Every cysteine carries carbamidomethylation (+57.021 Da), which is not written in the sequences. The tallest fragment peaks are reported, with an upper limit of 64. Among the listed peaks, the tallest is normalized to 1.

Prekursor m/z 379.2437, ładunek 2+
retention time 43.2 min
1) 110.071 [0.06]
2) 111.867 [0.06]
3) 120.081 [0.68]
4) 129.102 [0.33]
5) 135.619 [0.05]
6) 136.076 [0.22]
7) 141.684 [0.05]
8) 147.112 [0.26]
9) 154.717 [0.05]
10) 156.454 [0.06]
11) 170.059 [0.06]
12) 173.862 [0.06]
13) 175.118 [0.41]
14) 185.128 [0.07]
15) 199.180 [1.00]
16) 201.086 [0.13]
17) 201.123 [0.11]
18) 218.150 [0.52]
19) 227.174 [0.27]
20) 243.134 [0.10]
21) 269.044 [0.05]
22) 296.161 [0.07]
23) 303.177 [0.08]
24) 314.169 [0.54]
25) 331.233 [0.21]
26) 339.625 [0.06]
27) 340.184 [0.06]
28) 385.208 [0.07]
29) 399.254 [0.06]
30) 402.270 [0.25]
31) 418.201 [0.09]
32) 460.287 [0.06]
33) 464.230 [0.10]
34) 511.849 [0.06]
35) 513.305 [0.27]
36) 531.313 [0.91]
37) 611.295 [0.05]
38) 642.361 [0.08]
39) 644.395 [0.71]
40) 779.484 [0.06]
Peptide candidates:
1. ILEALAK 99%
Precursor error: -2.2 ppm
Intensity explained: 69%
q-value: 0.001
Precursor neutral mass: 756.473 Da
Stretches of unproven order: none
Peaks accounted for:
147.112 y(1)
218.150 y(2)
331.233 y(3)
402.270 y(4)
531.313 y(5)
644.395 y(6)
227.174 b(2)
129.102 y(1)-H2O
201.123 y(2)-NH3
513.305 y(5)-H2O
199.180 a(2)
185.128 int AL
201.086 int EA
243.134 int LE
296.161 int LEA-H2O
314.169 int LEA
385.208 int EALA

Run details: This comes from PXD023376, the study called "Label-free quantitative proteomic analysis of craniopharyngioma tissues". Organism(s): Homo sapiens. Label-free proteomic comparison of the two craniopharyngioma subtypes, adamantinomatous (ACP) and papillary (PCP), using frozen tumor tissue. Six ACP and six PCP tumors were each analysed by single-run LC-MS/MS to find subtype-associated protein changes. Experimental condition: material: tumor tissue; clinical group: adamantinomatous craniopharyngioma. Proteolysis: trypsin. Recorded with HCD fragmentation (instrument: Q Exactive Plus).